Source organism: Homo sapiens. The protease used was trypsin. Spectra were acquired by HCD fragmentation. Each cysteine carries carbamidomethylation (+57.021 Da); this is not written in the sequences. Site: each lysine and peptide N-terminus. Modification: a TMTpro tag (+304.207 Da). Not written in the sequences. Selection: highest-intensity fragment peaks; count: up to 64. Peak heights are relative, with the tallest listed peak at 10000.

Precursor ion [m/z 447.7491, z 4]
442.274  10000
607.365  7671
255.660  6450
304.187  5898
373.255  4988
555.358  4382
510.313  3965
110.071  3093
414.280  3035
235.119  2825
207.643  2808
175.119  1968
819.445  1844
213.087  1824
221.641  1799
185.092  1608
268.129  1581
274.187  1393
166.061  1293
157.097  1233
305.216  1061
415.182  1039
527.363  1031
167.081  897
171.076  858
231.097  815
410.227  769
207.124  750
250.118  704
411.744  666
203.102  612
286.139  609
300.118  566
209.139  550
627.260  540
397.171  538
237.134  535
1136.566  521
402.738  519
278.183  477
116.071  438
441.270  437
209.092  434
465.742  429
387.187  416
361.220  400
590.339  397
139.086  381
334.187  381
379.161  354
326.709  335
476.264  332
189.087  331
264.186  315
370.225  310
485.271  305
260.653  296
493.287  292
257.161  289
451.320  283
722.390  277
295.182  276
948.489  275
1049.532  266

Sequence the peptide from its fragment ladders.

At charge 4+, a precursor m/z of 447.7491 gives a neutral mass of 1786.967 Da.

In the y series, reading runs from the C-terminus and begins at water plus a proton (19.018):
y1 175.119: +156.101 = R
y2 274.187: +99.068 = V
y3 373.255: +99.068 = V
y4 510.313: +137.058 = H
y5 607.365: +97.052 = P
y6 722.390: +115.025 = D
y7 819.445: +97.055 = P
y8 948.489: +129.044 = E
y9 1049.532: +101.043 = T
y10 1136.566: +87.034 = S
Gap from the last y ion to MH+: 651.41 = a gap that this step does not resolve

b-ion ladder, read starting at the N-terminus, from a single proton (1.007):
b1 442.274: +441.267 = H with the terminal +304.21
b2 555.358: +113.084 = L/I

From b 555.358, y 1136.566 and the neutral mass: 97.06 = P

matched_peptide = HLPSTEPDPHVVR; calculated_mass = 1786.965 Da. The mass differences alone cannot distinguish L from I.

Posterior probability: 99%
Matched peaks:
175.119: y1+ +R
274.187: y2+ +V
373.255: y3+ +V
510.313: y4+ +H
255.660: y4++
607.365: y5+ +P
304.187: y5++
722.390: y6+ +D
819.445: y7+ +P
410.227: y7++
948.489: y8+ +E
1049.532: y9+ +T
1136.566: y10+ +S
442.274: b1+ +H
221.641: b1++
555.358: b2+ +L
278.183: b2++
326.709: b3++ +P
370.225: b4++ +S
485.271: b6++ +TE
257.161: y2-NH3+
493.287: y4-NH3+
590.339: y5-NH3+
465.742: y8-H2O++
361.220: b4-H2O++
411.744: b5-H2O++
476.264: b6-H2O++
414.280: a1+
527.363: a2+
157.097: internal-PS-CO
167.081: internal-PS-H2O
171.076: internal-ST-H2O
185.092: internal-PS
189.087: internal-ST
203.102: internal-TE-CO
207.124: internal-PH-CO
209.139: internal-HV-CO
213.087: internal-PD
231.097: internal-TE
235.119: internal-PH
237.134: internal-HV
268.129: internal-PST-H2O
286.139: internal-PST
334.187: internal-PHV
415.182: internal-PSTE
627.260: internal-PSTEPD
110.071: H immonium
305.216: intact tag